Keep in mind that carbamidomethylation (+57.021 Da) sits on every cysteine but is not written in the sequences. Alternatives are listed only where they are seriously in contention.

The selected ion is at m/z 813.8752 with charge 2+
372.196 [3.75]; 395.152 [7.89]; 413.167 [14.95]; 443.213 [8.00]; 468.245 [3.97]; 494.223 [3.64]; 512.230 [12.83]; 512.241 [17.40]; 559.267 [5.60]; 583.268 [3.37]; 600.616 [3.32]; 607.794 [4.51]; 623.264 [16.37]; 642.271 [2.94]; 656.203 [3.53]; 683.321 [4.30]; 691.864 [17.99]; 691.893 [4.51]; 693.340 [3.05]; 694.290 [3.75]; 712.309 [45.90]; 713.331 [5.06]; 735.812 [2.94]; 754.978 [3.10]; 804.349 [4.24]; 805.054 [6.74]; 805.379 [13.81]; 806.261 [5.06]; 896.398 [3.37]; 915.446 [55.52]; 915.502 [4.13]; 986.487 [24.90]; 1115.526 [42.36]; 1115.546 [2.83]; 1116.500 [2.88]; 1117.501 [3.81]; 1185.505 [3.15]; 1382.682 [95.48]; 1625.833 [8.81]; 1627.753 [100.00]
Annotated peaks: y3 at 443.213; y7 at 915.446; y8 at 986.487; y9 at 1115.526; y10^2+ at 607.794; y12 at 1382.682; b4 at 413.167; b5 at 512.230; b7 at 712.309; y12-NH3^2+ at 683.321; b4-H2O at 395.152; b5-H2O at 494.223; b6-H2O at 623.264; prec-NH3^2+ at 805.379; int PAVEA at 468.245
Possible identities: {"EDPAVEAPEFVHMR": "very likely, 90%"}
Modified residues: none
Molecular formula: C71H107N19O23S
Monoisotopic mass: 1625.7508 Da
Precursor mass error: -9.2 ppm
Explained intensity: 61%
Bonds covered: 6 of 13
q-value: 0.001
Protein's organism: Caulobacter vibrioides
Measured neutral mass: 1625.736 Da
Order not fixed by the main ion series: E1-D2, P3-A4, P8-V11, H12-R14

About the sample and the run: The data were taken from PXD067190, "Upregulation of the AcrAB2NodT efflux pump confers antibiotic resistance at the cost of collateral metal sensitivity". The analysed material came from Caulobacter vibrioides. Sample conditions: material: whole cells (total protein fraction). Cleavage enzyme: trypsin. MS instrument: timsTOF Pro.